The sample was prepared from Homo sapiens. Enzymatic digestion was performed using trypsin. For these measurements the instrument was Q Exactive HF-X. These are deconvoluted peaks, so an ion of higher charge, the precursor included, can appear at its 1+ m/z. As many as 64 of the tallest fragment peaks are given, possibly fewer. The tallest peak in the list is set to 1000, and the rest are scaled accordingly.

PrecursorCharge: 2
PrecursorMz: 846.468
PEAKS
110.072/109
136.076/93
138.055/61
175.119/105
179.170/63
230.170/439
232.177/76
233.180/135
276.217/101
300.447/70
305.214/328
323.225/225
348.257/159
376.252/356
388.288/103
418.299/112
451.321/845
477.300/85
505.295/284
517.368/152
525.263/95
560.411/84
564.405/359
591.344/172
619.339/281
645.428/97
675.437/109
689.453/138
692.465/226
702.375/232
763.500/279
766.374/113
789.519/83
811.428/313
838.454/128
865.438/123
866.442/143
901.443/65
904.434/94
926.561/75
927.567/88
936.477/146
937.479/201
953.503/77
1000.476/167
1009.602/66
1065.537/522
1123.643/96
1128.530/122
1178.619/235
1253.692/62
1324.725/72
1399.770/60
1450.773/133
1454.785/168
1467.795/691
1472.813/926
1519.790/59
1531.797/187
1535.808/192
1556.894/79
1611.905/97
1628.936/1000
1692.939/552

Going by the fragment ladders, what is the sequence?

With m/z 846.468 and charge 2+, the precursor has a neutral mass of 1690.921 Da.

y ladder as read from the C-terminus, with water plus a proton (19.018) as the base:
y1 451.321: +432.303 = K(+304.21)
y2 564.405: +113.084 = L/I
y3 692.465: +128.060 = Q
y4 763.500: +71.035 = A
y5 926.561: +163.061 = Y
Last y ion to MH+: 765.37 = a gap of unknown composition

b ladder (N-terminus first), start = proton (1.007):
b1 376.252: +375.245 = A with the terminal +304.21
b2 505.295: +129.043 = E
b3 619.339: +114.044 = N
b4 766.374: +147.035 = M(+15.99)
b6 1000.476: +234.102 = a gap that fits A + Y, or F + S, or H + P (order open)
b7 1128.530: +128.054 = Q
Last b ion to MH+ minus water: 545.39 = a gap that fits K(+304.21) + L/I (order open)

With a calculated mass of 1690.921 Da, [TMTpro]-AENM[Oxidation]YAQIK[TMTpro] is the matched peptide. The ladders do not distinguish L from I.

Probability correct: 99%
Peak assignments:
136.076 immonium Y
305.214 cleaved tag
348.257 a1
376.252 b1
451.321 y1
477.300 a2
505.295 b2
564.405 y2
591.344 a3
619.339 b3
675.437 y3-NH3
692.465 y3
702.375 b4-CH4SO
763.500 y4
766.374 b4
865.438 b5-CH4SO
926.561 y5
927.567 y5 M+1
936.477 b6-CH4SO
1000.476 b6
1009.602 y6-CH4SO
1123.643 y7-CH4SO
1128.530 b7